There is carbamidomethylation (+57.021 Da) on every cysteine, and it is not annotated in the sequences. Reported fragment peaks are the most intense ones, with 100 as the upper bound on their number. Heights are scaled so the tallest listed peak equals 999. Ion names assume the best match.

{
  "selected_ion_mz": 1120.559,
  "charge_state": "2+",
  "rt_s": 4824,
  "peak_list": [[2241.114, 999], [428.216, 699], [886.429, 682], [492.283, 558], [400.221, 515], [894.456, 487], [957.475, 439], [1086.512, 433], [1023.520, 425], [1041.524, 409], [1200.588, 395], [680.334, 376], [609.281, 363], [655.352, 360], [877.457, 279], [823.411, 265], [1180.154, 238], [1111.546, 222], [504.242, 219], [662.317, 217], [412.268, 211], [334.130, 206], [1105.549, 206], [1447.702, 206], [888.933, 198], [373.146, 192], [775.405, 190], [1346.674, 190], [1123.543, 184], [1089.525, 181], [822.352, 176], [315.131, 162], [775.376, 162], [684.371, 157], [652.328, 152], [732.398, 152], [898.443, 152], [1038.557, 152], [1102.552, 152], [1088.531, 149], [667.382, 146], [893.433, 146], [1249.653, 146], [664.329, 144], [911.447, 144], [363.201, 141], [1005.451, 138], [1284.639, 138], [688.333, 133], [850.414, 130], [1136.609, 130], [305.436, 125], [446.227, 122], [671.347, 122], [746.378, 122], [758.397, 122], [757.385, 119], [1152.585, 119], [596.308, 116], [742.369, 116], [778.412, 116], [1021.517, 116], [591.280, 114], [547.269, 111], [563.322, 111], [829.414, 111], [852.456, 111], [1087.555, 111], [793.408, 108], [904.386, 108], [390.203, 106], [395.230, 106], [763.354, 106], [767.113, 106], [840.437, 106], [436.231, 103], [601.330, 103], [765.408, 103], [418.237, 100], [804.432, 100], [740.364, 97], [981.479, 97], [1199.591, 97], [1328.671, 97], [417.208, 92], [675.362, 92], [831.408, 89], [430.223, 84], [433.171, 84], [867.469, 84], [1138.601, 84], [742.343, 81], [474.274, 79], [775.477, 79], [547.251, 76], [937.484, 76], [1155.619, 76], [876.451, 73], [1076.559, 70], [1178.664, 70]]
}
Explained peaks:
y3 +TFK	395.230
y4 +P	492.283
y5 +Y	655.352
y6 +S	742.369
y7 +S	829.414
y8 +G	886.429
y9 +A	957.475
y10 +E	1086.512
y11 +L	1199.591
y12 +F	1346.674
y13 +T	1447.702
b5	446.227
b6 +Y	609.281
b7 +A	680.334
b8 +L	793.408
b9 +T	894.456
b10 +F	1041.524
y4-H2O	474.274
y12-H2O	1328.671
y16-H2O++	888.933
b4-H2O	315.131
b5-H2O	428.216
b6-H2O	591.280
b7-H2O	662.317
b8-H2O	775.405
b9-H2O	876.451
b10-H2O	1023.520
b11-H2O	1136.609
a7	652.328
parent-H2O++	1111.546
internal FLE	390.203
ID: SSASIYALTFLEAGSSYPTFK
Chance of being right: 0.99
Lower-ranked matches: none
Calculated mass: 2239.1049 Da
Matched intensity: 43%
Backbone bonds with an ion: 14 of 20
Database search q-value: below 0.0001
Protein's organism: Flavobacterium johnsoniae
Residues the ladder does not order: S1-I5, T19-K21

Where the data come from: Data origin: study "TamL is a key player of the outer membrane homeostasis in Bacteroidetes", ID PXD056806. The material is from Flavobacterium johnsoniae. Digestion: trypsin. Source instrument: timsTOF Pro.